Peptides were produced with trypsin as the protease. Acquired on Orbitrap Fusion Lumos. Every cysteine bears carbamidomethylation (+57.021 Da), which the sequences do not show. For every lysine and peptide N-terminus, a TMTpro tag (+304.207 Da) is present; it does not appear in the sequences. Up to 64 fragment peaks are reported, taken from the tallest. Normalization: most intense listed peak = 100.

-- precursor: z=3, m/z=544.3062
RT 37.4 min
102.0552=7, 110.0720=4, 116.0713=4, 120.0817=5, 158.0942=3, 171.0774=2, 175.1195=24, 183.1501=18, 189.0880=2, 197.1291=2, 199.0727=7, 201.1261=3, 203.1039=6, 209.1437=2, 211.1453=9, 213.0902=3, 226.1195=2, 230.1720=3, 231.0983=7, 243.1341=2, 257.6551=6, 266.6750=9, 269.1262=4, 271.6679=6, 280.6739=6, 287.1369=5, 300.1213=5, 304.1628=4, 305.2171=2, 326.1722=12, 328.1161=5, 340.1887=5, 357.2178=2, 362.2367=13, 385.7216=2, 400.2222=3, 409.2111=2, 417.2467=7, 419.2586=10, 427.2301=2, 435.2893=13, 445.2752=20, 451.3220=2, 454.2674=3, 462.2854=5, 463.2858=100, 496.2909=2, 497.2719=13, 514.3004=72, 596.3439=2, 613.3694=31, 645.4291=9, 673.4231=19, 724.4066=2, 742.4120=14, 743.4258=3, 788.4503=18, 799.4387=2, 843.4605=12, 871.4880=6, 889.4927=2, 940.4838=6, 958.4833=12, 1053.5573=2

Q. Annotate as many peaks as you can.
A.
175.1195  y1 +R
304.1628  y2 +E
417.2467  y3 +L
514.3004  y4 +P
257.6551  y4++
613.3694  y5 +V
742.4120  y6 +E
843.4605  y7 +T
958.4833  y8 +D
362.2367  b1 +G
463.2858  b2 +T
673.4231  b4 +PL
788.4503  b5 +D
889.4927  b6 +T
158.0942  y1-NH3
287.1369  y2-NH3
400.2222  y3-NH3
496.2909  y4-H2O
497.2719  y4-NH3
596.3439  y5-NH3
724.4066  y6-H2O
940.4838  y8-H2O
1053.5573  y9-H2O
445.2752  b2-H2O
871.4880  b6-H2O
435.2893  a2
645.4291  a4
183.1501  int. PL-CO
197.1291  int. VP
203.1039  int. TE-CO
211.1453  int. PL
231.0983  int. TE
243.1341  int. LE
326.1722  int. PLD
340.1887  int. PLE
102.0552  imm. E
305.2171  whole tag

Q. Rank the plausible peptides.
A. {"GTPLDTEVPLER": 0.99}